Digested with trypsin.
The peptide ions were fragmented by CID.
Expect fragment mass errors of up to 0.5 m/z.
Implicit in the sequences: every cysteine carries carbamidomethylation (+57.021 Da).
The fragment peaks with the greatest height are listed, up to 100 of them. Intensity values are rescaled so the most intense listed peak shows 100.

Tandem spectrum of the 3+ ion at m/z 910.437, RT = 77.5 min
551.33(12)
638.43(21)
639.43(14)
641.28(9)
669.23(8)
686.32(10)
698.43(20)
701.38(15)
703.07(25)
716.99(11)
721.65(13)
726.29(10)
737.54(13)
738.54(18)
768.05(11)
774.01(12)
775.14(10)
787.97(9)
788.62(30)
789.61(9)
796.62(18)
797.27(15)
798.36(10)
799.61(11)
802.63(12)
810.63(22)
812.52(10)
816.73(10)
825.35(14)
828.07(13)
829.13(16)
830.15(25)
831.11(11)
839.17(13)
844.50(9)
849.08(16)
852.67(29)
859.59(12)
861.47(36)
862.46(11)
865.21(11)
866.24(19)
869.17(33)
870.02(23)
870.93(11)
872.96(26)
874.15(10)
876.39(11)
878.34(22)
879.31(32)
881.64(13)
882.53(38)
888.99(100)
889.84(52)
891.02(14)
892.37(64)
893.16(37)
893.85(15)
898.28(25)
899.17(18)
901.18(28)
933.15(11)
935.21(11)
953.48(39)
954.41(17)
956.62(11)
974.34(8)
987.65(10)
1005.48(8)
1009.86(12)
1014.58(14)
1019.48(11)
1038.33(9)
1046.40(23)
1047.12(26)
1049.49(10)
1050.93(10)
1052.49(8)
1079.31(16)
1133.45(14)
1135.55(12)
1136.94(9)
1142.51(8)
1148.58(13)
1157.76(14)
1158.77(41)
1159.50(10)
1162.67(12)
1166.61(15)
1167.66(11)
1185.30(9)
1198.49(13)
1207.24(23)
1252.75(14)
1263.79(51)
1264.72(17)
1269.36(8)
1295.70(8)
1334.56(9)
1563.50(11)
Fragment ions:
y5: 551.33
y6 +S: 638.43
y7 +V: 737.54
y9 +SE: 953.48
y10 +V: 1052.49
y11 +N: 1166.61
y14^2 +TGA: 698.43
y18^2: 935.21
b9: 861.47
b13: 1334.56
b18^2: 888.99
b24^2: 1207.24
b25^2 or b12: 1263.79
b9 iso1: 862.46
y9 iso1: 954.41
y11 iso1: 1167.66
Interpretation: ISSVNAMSALCEATGANVSEVSYAIGK
Probability: 99%
Other contenders: none
Molecular formula: C114H189N31O42S2
Share of listed intensity explained: 22%
Bonds covered: 9 of 26